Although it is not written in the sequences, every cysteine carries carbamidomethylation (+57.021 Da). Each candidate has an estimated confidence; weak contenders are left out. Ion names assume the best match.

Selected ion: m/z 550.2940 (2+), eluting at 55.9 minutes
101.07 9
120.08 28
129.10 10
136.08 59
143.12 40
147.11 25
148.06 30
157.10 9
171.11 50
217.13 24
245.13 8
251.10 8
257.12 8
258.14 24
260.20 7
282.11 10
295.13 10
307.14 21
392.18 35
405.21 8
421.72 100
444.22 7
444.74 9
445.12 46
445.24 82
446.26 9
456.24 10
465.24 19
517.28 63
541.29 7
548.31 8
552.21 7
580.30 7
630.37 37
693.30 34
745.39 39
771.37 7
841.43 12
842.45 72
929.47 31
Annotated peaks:
147.11,y1 +K
307.14,y2 +C
517.28,y4 +PI
630.37,y5 +L
745.39,y6 +D
842.45,y7 +P
421.72,y7++
929.47,y8 +S
465.24,y8++
171.11,b2 +GL
258.14,b3 +S
129.10,y1-H2O
456.24,y8-H2O++
143.12,a2
541.29,prec-H2O++
Proposed peptides:
1. GLSPDLPICK (high)
Elemental formula: C48H82N12O15S
Theoretical neutral mass: 1098.5743 Da
Mass error: -0.8 ppm
Share of listed intensity explained: 53%
Bond coverage: 7 of 9
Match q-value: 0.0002
Source protein: Complement factor H (CFH, P08603)
Residues: 615-624
Neutral mass: 1098.573 Da
Termini: one end was not made by the enzyme
Order not fixed by the main ion series: G1-L2, P7-I8

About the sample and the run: Source species: Homo sapiens. Recorded for this sample: material: tracheal aspirate; clinical group: intubated premature infant with lung injury. The protein sample was treated with trypsin for digestion. The peptide ions were fragmented by HCD; the mass spectrometer was Q Exactive.